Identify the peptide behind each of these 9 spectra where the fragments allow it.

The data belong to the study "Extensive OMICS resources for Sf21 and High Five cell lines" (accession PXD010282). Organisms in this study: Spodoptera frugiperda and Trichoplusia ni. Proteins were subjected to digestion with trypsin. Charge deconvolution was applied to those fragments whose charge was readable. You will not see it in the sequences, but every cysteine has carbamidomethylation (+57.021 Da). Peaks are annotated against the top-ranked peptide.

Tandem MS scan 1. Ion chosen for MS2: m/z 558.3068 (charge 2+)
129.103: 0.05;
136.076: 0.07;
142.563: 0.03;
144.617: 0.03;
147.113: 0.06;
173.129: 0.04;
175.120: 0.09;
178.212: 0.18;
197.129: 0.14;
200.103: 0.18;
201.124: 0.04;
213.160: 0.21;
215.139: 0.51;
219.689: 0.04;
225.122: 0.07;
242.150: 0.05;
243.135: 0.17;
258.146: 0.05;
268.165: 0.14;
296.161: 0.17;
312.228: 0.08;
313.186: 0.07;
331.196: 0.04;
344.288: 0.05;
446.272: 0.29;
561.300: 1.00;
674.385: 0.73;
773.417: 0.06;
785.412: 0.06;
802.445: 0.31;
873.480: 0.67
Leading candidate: unknown
Precursor neutral mass: 1114.599 Da

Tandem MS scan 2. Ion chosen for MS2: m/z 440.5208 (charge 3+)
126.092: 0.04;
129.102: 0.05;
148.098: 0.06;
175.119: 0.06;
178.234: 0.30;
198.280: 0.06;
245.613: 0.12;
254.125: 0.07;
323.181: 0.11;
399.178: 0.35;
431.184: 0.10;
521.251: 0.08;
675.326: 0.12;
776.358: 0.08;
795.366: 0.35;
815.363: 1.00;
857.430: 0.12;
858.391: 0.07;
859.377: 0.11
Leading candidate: not identified
Precursor neutral mass: 1318.541 Da

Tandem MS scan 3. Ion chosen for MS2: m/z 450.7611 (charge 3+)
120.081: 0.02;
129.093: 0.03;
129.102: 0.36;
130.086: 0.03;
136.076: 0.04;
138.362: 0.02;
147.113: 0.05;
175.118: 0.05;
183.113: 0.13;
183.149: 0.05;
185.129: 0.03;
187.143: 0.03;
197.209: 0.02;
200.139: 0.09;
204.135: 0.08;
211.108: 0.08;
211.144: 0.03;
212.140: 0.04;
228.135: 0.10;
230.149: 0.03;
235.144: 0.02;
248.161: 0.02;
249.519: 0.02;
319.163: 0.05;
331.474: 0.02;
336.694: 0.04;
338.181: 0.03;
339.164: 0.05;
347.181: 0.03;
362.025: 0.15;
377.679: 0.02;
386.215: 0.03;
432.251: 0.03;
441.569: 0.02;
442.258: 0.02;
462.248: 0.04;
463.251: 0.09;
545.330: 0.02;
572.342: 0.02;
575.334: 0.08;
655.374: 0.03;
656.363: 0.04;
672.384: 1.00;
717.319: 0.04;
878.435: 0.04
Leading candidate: no reliable match
Precursor neutral mass: 1349.261 Da

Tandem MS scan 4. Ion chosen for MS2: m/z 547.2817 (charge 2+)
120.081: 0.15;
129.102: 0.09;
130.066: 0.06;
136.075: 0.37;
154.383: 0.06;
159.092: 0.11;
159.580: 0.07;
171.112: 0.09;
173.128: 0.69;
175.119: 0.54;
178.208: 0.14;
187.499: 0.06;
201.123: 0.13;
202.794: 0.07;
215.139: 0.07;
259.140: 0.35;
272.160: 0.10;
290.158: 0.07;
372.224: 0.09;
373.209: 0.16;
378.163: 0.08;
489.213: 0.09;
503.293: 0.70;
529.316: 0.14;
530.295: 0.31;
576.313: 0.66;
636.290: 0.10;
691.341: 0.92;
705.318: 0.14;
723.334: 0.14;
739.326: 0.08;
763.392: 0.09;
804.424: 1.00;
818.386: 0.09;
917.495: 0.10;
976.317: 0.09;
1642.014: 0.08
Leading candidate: no reliable match
Precursor neutral mass: 1092.549 Da

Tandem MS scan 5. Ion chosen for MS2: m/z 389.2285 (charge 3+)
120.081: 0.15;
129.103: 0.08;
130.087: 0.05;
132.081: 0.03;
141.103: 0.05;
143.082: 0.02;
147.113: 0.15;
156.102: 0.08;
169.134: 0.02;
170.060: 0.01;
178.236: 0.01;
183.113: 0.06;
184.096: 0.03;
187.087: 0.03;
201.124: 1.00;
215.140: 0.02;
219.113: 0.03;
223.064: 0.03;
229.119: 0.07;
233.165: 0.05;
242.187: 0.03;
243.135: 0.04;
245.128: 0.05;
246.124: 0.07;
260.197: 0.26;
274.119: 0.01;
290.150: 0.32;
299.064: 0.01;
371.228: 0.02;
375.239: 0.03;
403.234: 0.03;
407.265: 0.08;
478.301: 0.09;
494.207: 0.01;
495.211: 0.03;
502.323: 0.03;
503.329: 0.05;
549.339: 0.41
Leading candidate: unidentified
Precursor neutral mass: 1164.664 Da

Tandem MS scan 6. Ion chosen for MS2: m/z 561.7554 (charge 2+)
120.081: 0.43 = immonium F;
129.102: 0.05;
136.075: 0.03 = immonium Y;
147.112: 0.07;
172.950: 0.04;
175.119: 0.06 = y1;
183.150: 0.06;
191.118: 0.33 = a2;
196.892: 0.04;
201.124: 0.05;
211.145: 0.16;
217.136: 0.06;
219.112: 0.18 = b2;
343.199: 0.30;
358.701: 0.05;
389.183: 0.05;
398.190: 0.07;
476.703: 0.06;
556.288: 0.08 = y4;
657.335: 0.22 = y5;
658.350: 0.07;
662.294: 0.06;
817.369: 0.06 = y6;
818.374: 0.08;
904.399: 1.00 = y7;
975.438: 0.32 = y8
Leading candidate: FASCTYFAR
Confidence in the match: 0.99
Precursor neutral mass: 1121.496 Da

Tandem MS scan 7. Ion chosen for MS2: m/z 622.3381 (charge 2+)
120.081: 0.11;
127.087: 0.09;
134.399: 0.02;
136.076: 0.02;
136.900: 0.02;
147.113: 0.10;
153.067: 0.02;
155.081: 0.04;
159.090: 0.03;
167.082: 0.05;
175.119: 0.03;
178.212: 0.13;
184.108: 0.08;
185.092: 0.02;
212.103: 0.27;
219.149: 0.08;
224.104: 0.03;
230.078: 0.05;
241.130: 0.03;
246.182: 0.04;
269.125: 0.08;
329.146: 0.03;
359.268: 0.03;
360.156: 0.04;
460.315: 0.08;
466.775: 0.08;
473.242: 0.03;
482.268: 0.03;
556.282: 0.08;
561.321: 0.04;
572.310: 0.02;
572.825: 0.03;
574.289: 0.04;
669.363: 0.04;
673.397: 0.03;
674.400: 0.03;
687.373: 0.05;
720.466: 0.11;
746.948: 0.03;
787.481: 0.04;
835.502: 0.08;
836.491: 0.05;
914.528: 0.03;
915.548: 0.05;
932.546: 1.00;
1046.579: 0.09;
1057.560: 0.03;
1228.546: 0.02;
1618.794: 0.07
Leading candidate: not identified
Precursor neutral mass: 1242.662 Da

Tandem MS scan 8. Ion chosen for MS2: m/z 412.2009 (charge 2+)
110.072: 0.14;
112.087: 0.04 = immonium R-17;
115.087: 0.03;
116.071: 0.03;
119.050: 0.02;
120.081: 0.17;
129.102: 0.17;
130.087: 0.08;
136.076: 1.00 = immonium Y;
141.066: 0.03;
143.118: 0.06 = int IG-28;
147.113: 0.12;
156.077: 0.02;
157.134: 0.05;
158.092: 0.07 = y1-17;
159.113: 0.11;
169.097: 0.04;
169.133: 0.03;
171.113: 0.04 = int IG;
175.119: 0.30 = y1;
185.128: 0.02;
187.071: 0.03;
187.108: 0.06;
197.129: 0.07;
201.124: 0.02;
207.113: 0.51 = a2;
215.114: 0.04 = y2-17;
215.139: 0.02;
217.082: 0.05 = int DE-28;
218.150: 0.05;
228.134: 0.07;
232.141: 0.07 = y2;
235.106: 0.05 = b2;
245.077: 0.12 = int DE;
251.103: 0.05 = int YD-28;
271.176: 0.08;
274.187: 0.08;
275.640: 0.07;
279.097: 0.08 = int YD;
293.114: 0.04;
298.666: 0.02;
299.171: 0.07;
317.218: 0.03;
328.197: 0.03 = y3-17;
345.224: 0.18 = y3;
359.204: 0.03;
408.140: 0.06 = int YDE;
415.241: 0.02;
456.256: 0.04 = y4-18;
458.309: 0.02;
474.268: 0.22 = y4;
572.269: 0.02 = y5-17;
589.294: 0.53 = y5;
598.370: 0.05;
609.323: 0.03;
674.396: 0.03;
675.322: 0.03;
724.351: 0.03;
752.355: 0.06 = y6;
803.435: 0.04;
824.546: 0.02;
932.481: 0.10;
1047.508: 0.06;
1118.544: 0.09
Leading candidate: AYDEIGR
Confidence in the match: 0.95
Precursor neutral mass: 822.387 Da

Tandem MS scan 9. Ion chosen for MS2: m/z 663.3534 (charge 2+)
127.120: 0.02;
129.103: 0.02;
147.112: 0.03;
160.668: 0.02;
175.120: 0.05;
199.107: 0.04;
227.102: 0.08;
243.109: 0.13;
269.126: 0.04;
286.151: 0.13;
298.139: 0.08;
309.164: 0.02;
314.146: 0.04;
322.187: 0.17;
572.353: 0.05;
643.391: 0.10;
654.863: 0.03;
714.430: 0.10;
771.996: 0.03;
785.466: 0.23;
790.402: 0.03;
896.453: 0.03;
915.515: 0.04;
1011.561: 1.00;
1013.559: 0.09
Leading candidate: unidentified
Precursor neutral mass: 1324.692 Da